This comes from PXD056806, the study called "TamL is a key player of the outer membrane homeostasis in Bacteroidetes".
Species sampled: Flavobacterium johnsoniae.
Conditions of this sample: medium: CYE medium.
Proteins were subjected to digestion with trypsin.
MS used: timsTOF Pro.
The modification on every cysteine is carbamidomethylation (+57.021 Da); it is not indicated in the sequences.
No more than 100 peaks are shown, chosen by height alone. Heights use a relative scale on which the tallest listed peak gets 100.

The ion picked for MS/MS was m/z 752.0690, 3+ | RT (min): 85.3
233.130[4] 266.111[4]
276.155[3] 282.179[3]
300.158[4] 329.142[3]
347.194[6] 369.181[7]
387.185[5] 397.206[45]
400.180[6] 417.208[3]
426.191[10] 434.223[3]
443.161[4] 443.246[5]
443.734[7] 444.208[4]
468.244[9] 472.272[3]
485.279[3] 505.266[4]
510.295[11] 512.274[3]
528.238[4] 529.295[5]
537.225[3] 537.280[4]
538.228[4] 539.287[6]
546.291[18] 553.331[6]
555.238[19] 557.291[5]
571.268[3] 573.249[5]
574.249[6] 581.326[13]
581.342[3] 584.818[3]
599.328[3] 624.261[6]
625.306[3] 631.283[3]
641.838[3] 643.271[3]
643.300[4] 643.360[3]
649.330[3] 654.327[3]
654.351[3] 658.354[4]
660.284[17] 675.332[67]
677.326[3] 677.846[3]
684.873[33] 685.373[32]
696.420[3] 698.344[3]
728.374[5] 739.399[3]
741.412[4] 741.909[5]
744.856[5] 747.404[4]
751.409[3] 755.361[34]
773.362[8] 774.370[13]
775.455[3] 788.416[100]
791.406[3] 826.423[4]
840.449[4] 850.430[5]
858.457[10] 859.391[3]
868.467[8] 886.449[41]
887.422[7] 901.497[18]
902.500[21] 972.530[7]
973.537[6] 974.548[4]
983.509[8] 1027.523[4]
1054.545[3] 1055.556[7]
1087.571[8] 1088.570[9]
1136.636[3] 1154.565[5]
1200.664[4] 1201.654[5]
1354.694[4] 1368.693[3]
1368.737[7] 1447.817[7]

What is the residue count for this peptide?
22 amino acid residues.

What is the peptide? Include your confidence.
SLEGGESIIPALDALIEQAAEK
Certainty: 99%
Other possibilities: n/a

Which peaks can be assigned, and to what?
276.155 (y2), 282.179 (internal-IPA), 347.194 (y3), 369.181 (b4-18), 387.185 (b4), 397.206 (internal-PALD), 400.180 (internal-EQAA), 426.191 (b5-18), 444.208 (b5), 468.244 (internal-PALDA), 546.291 (y5), 555.238 (b6-18), 573.249 (b6), 581.326 (internal-PALDAL), 660.284 (b7), 675.332 (y6), 684.873 (y13^2), 685.373 (y13^2+i), 741.412 (y14^2), 741.909 (y14^2+i), 755.361 (b8-18), 773.362 (b8), 788.416 (y7), 858.457 (a9), 886.449 (b9), 901.497 (y8), 902.500 (y8+i), 972.530 (y9), 973.537 (y9+i), 974.548 (y9+2i), 983.509 (b10), 1027.523 (y20^2), 1054.545 (b11), 1087.571 (y10), 1088.570 (y10+i), 1200.664 (y11), 1368.737 (y13)

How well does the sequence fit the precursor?
m/z calculated: 752.0653. Resulting error: +4.9 ppm.

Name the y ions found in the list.
y2, y3, y5, y6, y7, y8, y9, y10, y11, y13, y14 and y20.

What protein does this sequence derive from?
oxoglutarate dehydrogenase (succinyl-transferring) (SAMN05444388_101694, A0A1M6QCM0), residues 216 to 237; number of other genes with the same peptide: 1.